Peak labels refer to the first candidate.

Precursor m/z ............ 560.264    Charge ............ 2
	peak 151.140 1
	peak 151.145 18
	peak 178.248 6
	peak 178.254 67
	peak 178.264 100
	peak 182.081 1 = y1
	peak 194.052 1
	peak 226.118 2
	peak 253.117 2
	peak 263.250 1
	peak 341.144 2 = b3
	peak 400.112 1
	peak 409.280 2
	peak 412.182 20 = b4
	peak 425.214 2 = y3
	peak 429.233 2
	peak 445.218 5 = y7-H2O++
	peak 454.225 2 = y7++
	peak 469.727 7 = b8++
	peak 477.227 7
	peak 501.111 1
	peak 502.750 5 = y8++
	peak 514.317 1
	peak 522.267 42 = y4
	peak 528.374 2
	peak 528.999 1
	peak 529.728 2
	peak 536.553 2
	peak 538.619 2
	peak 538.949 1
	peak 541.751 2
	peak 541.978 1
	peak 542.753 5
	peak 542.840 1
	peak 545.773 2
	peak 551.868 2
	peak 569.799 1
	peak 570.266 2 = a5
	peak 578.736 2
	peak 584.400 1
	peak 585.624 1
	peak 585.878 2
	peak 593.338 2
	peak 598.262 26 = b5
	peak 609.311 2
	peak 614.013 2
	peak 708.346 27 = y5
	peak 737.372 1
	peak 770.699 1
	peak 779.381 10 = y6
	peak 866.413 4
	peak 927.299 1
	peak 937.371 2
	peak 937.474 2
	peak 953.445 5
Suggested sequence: DPQAWPSRY
Reliability: 99%
Lower-ranked matches: none close
Mods: none
Monoisotopic mass: 1118.5145 Da
Backbone bonds with an ion: 7 of 8
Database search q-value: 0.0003
Protein match: Necdin (NDN, Q99608)
Protein positions: 286-294
Protein's organism: Homo sapiens
Neutral mass: 1118.513 Da
Stretches of unproven order: S7-R8
Likely interfering peptide: HPVFQQESF/2 at m/z 559.77, with 253.117 y2; 609.311 b5; 737.372 b6; 866.413 b7; 953.445 b8

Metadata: The sample under study is from Homo sapiens. Sample details: material: brain tumor tissue; clinical group: medulloblastoma; extract: HLA class I immunoprecipitation (W6/32). The peptides were not produced by a protease digestion step. Spectra were recorded on Orbitrap Fusion Lumos using CID fragmentation.